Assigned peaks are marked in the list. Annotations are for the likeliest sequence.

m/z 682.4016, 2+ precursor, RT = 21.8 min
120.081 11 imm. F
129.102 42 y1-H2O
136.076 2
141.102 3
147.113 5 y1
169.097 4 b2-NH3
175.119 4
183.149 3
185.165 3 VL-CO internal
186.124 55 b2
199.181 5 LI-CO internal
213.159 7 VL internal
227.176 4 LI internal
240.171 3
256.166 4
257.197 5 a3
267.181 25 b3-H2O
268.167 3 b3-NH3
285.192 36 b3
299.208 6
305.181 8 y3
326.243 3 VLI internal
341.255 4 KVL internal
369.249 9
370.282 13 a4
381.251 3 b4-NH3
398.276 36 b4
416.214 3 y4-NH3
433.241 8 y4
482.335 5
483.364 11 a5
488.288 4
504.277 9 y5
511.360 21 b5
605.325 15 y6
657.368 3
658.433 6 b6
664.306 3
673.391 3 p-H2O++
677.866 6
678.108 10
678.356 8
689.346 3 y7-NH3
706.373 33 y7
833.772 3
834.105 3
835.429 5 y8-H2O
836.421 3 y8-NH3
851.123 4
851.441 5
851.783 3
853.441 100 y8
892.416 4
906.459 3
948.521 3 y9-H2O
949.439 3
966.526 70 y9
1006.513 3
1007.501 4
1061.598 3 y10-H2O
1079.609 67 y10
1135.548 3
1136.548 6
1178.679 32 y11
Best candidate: GKVLIFTTAQSAK
Match probability: 0.99
Precursor mass error: +1.1 ppm; Intensity explained: 85%; Protein match: Prepilin-type N-terminal cleavage/methylation domain-containing protein (Amuc_0394, B2UNC1); Residues: 202-214; Measured neutral mass: 1362.789 Da; Residues the ladder does not order: G1-K2, S11-A12

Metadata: Taxon: Akkermansia muciniphila ATCC BAA-835. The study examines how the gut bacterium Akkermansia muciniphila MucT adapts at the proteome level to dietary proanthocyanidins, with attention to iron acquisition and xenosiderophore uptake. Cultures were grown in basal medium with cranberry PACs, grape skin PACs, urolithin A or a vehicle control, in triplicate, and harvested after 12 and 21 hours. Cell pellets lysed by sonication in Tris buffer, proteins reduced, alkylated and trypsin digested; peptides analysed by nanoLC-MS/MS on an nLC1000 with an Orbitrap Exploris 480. Digest: trypsin. Instrument = Orbitrap Exploris 480; fragmentation = HCD.